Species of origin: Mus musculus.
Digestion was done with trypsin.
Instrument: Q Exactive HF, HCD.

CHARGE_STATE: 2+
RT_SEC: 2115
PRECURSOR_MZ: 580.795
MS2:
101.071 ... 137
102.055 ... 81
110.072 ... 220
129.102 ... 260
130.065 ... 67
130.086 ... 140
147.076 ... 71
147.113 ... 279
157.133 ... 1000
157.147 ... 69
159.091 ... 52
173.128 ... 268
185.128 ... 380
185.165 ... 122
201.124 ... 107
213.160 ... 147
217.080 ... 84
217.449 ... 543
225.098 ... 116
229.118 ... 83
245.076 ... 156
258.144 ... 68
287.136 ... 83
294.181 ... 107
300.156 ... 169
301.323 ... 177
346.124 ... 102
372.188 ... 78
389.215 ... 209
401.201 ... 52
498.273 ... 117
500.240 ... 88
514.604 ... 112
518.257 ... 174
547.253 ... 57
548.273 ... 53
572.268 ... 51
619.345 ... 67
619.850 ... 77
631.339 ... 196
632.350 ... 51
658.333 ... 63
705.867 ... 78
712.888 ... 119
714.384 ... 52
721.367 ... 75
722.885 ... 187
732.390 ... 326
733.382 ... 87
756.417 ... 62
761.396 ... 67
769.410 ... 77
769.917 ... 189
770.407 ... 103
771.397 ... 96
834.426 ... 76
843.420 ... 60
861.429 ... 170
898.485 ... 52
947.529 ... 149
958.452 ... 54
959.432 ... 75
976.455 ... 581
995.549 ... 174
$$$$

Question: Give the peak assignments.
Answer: y1 at 147.11 | y3 at 389.22 | y4 at 518.26 | y5 at 631.34 | y6 at 732.39 | y7 at 861.43 | y8 at 976.46 | b2 at 185.13 | b3 at 300.16 | y1-H2O at 129.10 | y1-NH3 at 130.09 | y2-NH3 at 258.14 | y3-NH3 at 372.19 | y4-H2O at 500.24 | y6-H2O at 714.38 | y7-H2O at 843.42 | y8-H2O at 958.45 | y8-NH3 at 959.43 | a2 at 157.13 | int(LD-CO) at 201.12 | int(DE-CO) at 217.08 | int(LD) at 229.12 | int(DE) at 245.08 | int(DET) at 346.12 | immonium Q at 101.07 | immonium E at 102.06

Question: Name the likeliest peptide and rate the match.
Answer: ALDETLENQK - near certain